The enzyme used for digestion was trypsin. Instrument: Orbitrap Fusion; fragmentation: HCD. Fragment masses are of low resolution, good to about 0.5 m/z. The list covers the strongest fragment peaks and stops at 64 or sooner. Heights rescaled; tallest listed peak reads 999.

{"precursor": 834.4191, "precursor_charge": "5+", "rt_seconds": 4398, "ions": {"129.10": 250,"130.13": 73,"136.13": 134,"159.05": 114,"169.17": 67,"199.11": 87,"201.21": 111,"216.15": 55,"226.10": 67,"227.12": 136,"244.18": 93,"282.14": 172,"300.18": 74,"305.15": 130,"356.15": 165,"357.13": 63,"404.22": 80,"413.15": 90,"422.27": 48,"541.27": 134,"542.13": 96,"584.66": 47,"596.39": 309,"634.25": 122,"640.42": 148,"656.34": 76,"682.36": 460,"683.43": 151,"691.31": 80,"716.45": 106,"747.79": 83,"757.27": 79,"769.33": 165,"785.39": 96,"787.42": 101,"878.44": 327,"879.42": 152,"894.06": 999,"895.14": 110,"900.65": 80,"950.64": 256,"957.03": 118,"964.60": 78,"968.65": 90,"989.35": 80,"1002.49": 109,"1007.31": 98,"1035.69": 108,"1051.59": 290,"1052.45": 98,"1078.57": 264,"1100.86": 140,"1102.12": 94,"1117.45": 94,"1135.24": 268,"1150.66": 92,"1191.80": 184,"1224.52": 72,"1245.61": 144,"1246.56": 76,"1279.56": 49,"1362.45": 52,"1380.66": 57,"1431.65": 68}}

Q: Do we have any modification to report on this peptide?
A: Modifications to report: none.

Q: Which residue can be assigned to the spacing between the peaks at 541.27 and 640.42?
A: The spacing comes out at 99.15. That corresponds to valine (V), residue mass 99.07.

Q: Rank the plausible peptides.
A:
1. IDKPEADPDRVKNELSQYGILPEEWGGESQFVHVSAK (99%)

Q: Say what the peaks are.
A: 129.10 [y_1-H2O] | 136.13 [imm Y] | 159.05 [imm W] | 305.15 [y_3] | 404.22 [y_4] | 541.27 [y_5] | 640.42 [y_6] | 716.45 [y_13²⁺] | 757.27 [b_20³⁺] | 769.33 [b_7] | 787.42 [y_7] | 894.06 [y_16²⁺] | 950.64 [y_17²⁺] | 968.65 [b_17²⁺] | 1002.49 [y_9] | 1007.31 [y_18²⁺ or b_27-H2O³⁺] | 1035.69 [y_19²⁺] | 1078.57 [b_19²⁺] | 1117.45 [y_20²⁺] | 1135.24 [b_20²⁺] | 1191.80 [b_21²⁺] | 1224.52 [y_22²⁺] | 1245.61 [y_12] | 1246.56 [y_12 M+1] | 1431.65 [y_13]

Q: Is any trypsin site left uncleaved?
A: The peptide has 2, after R10 and K12.

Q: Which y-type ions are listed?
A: y3, y4, y5, y6, y7, y9, y12, y13, y16, y17, y19, y20 and y22.